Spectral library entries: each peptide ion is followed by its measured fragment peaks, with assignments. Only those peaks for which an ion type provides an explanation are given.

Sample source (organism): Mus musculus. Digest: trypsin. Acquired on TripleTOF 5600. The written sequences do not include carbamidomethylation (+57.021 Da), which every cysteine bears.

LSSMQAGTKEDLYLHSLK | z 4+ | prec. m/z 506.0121
{104.053, 0.370} M immonium
{110.074, 0.431} H immonium
{129.065, 0.156} AG internal
{129.102, 0.341} y1-18
{173.131, 0.478} a2
{201.125, 0.396} b2
{225.098, 0.396} HS internal
{260.108, 0.263} MQ internal
{347.230, 0.590} y3
{597.372, 0.393} y5
{636.651, 0.344} y17(3+)
{702.390, 0.277} y12(2+)
{760.427, 0.268} y6
{873.522, 0.483} y7
{988.549, 0.505} y8
{1011.031, 0.643} prec(2+)
{1117.581, 0.289} y9
{1474.807, 0.708} y13
{1585.829, 0.787} y14-17
{1602.873, 0.365} y14
{1733.888, 0.310} y15
{1820.929, 1.000} y16
Confidence: confident

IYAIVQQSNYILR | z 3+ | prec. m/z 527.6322
{101.071, 0.171} Q immonium
{136.078, 0.485} Y immonium
{175.120, 0.154} y1
{202.082, 0.085} SN internal
{228.134, 0.137} VQ internal
{249.160, 0.731} a2
{271.180, 0.108} y2-17
{277.154, 0.617} b2
{284.199, 0.073} AIV internal
{288.208, 0.280} y2
{348.193, 0.787} b3
{401.289, 0.484} y3
{447.251, 0.159} y7(2+)
{461.279, 0.342} b4
{511.275, 0.084} y8(2+)
{560.338, 0.188} b5
{560.811, 0.079} y9(2+)
{564.356, 0.621} y4
{661.362, 0.090} y5-17
{678.404, 0.490} y5
{688.408, 0.078} b6
{748.411, 0.126} y6-17
{765.424, 1.000} y6
{875.475, 0.165} y7-18
{876.450, 0.187} y7-17
{893.475, 0.347} y7
{1003.520, 0.085} y8-18
{1004.518, 0.091} y8-17
{1021.537, 0.139} y8
{1103.564, 0.087} y9-17
Confidence: confident